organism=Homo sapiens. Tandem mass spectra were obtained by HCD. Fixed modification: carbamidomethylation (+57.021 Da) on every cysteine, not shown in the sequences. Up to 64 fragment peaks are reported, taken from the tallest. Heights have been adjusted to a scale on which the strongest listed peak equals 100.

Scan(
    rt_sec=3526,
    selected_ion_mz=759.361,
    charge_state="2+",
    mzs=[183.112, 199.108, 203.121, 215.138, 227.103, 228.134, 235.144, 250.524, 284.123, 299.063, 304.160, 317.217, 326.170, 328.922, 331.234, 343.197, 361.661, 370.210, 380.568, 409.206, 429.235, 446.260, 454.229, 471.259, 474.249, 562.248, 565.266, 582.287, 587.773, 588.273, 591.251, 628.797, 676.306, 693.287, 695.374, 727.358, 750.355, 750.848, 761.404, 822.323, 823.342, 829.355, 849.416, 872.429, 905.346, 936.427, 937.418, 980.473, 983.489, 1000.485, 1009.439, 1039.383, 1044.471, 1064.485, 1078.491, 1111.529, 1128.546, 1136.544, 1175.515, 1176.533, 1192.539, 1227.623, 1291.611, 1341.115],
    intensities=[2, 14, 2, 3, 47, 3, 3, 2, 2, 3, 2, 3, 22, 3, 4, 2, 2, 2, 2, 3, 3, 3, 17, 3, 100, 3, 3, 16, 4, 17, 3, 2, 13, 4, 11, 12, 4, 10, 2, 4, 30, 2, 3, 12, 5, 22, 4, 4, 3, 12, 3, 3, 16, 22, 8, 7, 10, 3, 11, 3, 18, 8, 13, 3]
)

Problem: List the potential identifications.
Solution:
  PEVQQIM(+15.99)SDPAMR, very high, 99%

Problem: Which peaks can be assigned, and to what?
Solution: 474.249 is y4, 227.103 is b2, 823.342 is y7, 936.427 is y8, 326.170 is b3, 1064.485 is y9, 1192.539 is y10, 454.229 is b4, 1044.471 is b9, 582.287 is b5, 199.108 is a2, 676.306 is y6, 1291.611 is y11, 727.358 is precursor-CH4SO++, 1000.485 is y9-CH4SO, 872.429 is y8-CH4SO, 695.374 is b6, 1175.515 is y10-NH3, 1128.546 is y10-CH4SO, 750.848 is precursor-NH3++, 587.773 is y10-H2O++, 750.355 is precursor-H2O++, 980.473 is b9-CH4SO, 565.266 is b5-NH3, 228.134 is int. VQ, 284.123 is int. DPA, 370.210 is int. QQI

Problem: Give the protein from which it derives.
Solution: Stress-induced-phosphoprotein 1 (STIP1, P31948), residues 493 to 505.

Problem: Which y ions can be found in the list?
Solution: y4, y6, y7, y8, y9, y10 and y11.

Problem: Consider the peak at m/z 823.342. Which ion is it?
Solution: m/z 823.342 is labelled y7, which refers to the last 7 residues (MSDPAMR), charge 1+.